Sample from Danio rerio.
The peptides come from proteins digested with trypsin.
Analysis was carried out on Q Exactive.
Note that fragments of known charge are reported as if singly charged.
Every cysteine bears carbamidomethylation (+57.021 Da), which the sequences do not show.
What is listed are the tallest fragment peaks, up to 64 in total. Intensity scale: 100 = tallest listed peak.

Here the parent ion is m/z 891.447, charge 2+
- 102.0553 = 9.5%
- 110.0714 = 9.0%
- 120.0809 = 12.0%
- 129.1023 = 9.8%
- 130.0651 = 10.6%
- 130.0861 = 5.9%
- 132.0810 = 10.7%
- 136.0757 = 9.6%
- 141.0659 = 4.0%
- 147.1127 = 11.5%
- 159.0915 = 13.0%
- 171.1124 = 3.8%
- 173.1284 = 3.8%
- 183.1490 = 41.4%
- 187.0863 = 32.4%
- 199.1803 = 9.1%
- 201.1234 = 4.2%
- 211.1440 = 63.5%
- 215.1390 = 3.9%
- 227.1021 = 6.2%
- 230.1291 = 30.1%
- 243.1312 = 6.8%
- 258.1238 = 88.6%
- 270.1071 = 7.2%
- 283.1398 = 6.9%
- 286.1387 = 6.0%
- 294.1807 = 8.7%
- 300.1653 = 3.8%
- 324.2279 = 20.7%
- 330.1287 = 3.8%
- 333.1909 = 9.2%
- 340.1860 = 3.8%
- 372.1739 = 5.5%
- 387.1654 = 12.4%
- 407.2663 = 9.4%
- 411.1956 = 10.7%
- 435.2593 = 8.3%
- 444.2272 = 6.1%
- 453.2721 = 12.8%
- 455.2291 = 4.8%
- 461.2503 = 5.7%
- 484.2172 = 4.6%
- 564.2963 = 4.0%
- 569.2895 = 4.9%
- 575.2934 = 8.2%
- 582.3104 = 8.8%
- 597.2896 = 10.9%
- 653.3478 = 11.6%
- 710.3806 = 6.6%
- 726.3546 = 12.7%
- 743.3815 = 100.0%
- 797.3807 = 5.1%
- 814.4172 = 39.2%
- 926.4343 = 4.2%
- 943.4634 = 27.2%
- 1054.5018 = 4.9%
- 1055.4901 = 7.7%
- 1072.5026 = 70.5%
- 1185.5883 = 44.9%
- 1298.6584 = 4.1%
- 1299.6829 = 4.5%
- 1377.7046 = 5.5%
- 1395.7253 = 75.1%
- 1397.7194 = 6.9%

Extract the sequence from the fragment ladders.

The uncharged mass of the precursor at m/z 891.447 (2+) is 1780.879 Da.

The y-ion series, read from the C-terminus, with a start of 19.018 (water plus a proton):
y1 147.1127: +128.0949 = K
y2 333.1909: +186.0782 = W
y3 461.2503: +128.0594 = Q
y4 575.2934: +114.0431 = N
y6 743.3815: +168.0881 = a gap that may be A + P (this step gives no order)
y7 814.4172: +71.0357 = A
y8 943.4634: +129.0462 = E
y9 1072.5026: +129.0392 = E
y10 1185.5883: +113.0857 = L/I
y11 1298.6584: +113.0701 = L/I
y12 1395.7253: +97.0669 = P
From the last y ion to the whole peptide (MH+): 386.16 = residues not identified by this step

From a start of one proton (1.007), the b ions read from the N-terminal end:
b2 258.1238: +257.1165 = a gap that may be A + W, or E + Q (this step gives no order)
b3 387.1654: +129.0416 = E
b4 484.2172: +97.0518 = P
b6 710.3806: +226.1634 = a gap consistent with L/I + L/I

Partial sequence: (257.1165 Da)EPLLEEA(168.0881 Da)NQWK. Any L could be I.

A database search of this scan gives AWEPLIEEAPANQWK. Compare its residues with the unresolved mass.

The gap of 257.1165 is AW, calculated 257.116.
The gap of 168.0881 is PA, calculated 168.090.
The whole peptide comes to 1780.878 Da, against 1780.879 measured.

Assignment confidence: 99%
Explained peaks:
147.1127 y1
333.1909 y2
461.2503 y3
575.2934 y4
743.3815 y6
814.4172 y7
943.4634 y8
1072.5026 y9
1185.5883 y10
1298.6584 y11
1395.7253 y12
258.1238 b2
387.1654 b3
484.2172 b4
710.3806 b6
129.1023 y1-H2O
130.0861 y1-NH3
444.2272 y3-NH3
726.3546 y6-NH3
926.4343 y8-NH3
1054.5018 y9-H2O
1377.7046 y12-H2O
230.1291 a2
183.1490 internal PL-CO
211.1440 internal PL
215.1390 internal IE-CO
227.1021 internal EP
243.1312 internal IE
283.1398 internal PAN
324.2279 internal PLI
330.1287 internal EEA
340.1860 internal EPL
372.1739 internal IEE
411.1956 internal PANQ
453.2721 internal EPLI
582.3104 internal PLIEE
653.3478 internal PLIEEA
102.0553 immonium E
159.0915 immonium W